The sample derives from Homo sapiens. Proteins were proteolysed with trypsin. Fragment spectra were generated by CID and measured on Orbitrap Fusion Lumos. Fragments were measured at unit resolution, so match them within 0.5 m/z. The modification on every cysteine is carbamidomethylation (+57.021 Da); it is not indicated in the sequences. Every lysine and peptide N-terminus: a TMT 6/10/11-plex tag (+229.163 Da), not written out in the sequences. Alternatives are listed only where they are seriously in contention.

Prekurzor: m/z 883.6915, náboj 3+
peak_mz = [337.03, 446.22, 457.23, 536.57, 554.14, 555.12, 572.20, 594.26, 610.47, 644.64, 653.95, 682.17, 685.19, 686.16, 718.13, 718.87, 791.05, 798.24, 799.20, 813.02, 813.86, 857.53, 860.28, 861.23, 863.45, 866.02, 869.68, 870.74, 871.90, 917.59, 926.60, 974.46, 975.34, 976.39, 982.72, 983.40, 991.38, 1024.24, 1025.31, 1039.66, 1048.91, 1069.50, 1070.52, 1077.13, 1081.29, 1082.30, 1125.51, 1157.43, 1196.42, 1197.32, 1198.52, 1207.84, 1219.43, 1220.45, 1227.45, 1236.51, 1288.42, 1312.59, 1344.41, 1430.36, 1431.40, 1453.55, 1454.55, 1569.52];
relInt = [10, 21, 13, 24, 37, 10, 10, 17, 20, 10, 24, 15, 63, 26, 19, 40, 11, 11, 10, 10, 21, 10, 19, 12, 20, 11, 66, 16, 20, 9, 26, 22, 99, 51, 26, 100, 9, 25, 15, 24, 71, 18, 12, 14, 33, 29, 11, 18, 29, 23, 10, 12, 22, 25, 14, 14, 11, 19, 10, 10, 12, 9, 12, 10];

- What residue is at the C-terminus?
  Cysteine, C.

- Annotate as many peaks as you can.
  337.03 y3 +TGC | 554.14 y5 +GC | 685.19 y6 +M | 798.24 y7 +I | 1024.24 y9 +PE | 1081.29 y10 +G | 1196.42 y11 +D | 1430.36 y13 +SF | 446.22 b2 +SE | 860.28 b6 | 975.34 b7 +D | 1219.43 b9 +PF | 1453.55 b11 +SF | 926.60 b15^2+ | 983.40 b16^2+ +I | 1048.91 b17^2+ +M | 1077.13 b18^2+ +G | 1157.43 b19^2+ +C | 1236.51 b21^2+ +TG | 1288.42 b10-H2O | 917.59 b15-H2O^2+ | 555.12 y5 isotope | 686.16 y6 isotope | 861.23 b6 isotope | 976.39 b7 isotope | 1025.31 y9 isotope | 1197.32 y11 isotope

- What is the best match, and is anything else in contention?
  SEPDDSDPFSFDGPEIMGCTGC (confident)

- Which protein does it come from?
  Nucleosome assembly protein 1-like 1 (NAP1L1, P55209), residues 237 to 258.

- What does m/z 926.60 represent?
  m/z 926.60 is labelled b15^2+, which refers to the first 15 residues (SEPDDSDPFSFDGPE), charge 2+.

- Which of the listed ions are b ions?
  b2, b6, b7, b9, b11, b15, b16, b17, b18, b19 and b21.